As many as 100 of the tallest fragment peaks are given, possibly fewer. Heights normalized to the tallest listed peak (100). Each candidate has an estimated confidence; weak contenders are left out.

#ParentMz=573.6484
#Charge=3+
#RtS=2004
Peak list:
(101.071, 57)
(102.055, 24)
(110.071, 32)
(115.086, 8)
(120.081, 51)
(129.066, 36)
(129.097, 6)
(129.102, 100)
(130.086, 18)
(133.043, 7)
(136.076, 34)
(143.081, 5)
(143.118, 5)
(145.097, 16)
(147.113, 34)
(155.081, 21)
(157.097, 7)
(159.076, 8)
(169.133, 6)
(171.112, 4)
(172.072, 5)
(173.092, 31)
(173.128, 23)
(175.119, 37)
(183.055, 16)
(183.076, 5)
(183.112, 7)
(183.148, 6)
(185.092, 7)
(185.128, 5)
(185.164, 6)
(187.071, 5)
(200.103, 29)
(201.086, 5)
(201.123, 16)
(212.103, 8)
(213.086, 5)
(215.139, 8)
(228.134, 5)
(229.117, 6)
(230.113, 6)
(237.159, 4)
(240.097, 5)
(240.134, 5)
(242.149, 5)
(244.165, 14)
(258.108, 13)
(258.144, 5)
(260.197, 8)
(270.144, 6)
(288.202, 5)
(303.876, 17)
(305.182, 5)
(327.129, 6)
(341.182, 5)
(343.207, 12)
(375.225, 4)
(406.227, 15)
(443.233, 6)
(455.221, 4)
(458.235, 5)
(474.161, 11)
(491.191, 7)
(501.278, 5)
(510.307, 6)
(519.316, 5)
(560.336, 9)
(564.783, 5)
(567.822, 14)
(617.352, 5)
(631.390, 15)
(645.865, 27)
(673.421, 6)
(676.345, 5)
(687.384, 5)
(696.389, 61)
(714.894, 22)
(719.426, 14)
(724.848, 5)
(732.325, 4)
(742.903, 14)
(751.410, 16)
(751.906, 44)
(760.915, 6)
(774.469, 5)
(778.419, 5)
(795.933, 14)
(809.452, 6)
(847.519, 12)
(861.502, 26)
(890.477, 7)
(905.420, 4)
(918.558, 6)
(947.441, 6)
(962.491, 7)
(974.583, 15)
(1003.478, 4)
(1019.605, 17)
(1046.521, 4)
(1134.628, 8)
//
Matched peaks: 147.113 [y_1 +K], 305.182 [y_3 +GT], 406.227 [y_4 +T], 519.316 [y_5 +L], 719.426 [y_7 +TV], 847.519 [y_8 +K], 918.558 [y_9 +A], 1019.605 [y_10 +T], 510.307 [y_10++], 1134.628 [y_11 +D], 567.822 [y_11++], 617.352 [y_12++ +V], 645.865 [y_13++ +G], 696.389 [y_14++ +T], 795.933 [y_16++ +AQ], 129.066 [b_2 +GA], 200.103 [b_3 +A], 129.102 [y_1-H2O], 130.086 [y_1-NH3], 687.384 [y_14-H2O++], 751.410 [y_15-H2O++], 751.906 [y_15-NH3++], 101.071 [a_2], 240.134 [internal TGV-H2O], 258.144 [internal TGV]
Proposed peptide: GAAQTGVDTAKTVLTGTK
Confidence: secure
Lower-ranked matches: nothing close
Molecular formula: C72H127N21O27
Theoretical neutral mass: 1717.9210 Da
Error: +1.4 ppm
Share of listed intensity explained: 42%
Backbone bonds with an ion: 14 of 17
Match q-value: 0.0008
Organism: Homo sapiens

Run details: Sampled organism(s): Homo sapiens. Sample conditions: material: right atrium biopsy; clinical group: mitral valve regurgitation; fraction: 9. Digested with trypsin. Acquisition details: instrument Q Exactive, fragmentation HCD.